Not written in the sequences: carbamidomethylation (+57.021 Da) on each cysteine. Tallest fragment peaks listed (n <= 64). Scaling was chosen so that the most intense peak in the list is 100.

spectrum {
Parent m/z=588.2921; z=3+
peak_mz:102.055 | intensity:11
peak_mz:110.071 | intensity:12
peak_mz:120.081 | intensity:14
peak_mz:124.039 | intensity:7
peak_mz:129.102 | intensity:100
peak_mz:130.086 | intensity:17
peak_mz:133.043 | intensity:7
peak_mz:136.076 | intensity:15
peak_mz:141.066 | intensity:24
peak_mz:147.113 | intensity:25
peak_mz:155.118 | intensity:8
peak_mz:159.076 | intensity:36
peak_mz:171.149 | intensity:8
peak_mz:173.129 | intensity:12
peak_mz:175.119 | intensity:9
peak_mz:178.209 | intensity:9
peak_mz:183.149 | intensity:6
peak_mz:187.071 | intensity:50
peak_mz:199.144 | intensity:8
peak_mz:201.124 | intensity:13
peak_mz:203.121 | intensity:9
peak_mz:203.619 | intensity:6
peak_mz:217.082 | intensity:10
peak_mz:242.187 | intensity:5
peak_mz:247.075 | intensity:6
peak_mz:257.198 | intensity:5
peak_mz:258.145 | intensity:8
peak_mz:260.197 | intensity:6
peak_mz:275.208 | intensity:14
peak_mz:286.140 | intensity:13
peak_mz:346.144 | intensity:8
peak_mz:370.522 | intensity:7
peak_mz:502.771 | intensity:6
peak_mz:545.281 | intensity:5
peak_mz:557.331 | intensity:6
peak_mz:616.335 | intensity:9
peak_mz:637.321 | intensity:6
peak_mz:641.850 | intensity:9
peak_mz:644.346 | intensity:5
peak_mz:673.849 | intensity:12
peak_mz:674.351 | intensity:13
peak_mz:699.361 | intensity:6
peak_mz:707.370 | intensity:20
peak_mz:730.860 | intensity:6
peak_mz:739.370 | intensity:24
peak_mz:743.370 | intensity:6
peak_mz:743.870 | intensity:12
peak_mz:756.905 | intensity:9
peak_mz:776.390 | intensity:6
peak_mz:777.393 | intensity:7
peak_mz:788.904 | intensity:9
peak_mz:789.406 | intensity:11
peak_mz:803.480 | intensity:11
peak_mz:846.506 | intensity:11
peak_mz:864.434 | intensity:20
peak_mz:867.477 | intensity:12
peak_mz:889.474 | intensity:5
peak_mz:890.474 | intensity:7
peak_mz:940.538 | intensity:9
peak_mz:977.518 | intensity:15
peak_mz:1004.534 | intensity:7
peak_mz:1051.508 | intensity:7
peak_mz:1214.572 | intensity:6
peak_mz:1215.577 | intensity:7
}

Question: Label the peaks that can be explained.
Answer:
imm. E 102.055
imm. H 110.071
imm. F 120.081
y1-H2O 129.102
y1-NH3 130.086
y1 147.113
a2 159.076
b2 187.071
y2-H2O 257.198
a3 258.145
y2 275.208
b3 286.140
int(VMD) 346.144
y8^2 502.771
y10^2 616.335
y11-CH4SO^2 641.850
y11^2 673.849
y11^2 M+1 674.351
y12-CH4SO^2 707.370
y12-NH3^2 730.860
y12^2 739.370
y13-CH4SO^2 756.905
y13^2 788.904
y13^2 M+1 789.406
y7-CH4SO 803.480
y7 867.477
y8-CH4SO 940.538
y8 1004.534

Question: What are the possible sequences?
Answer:
1) GEVMDLNHGQM(+15.99)FLKK - secure, 99%

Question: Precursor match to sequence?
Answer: m/z calculated: 588.2920. Resulting error: +0.1 ppm.

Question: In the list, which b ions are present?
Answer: b2 and b3.

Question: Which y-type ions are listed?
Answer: y1, y2, y7, y8, y10, y11, y12 and y13.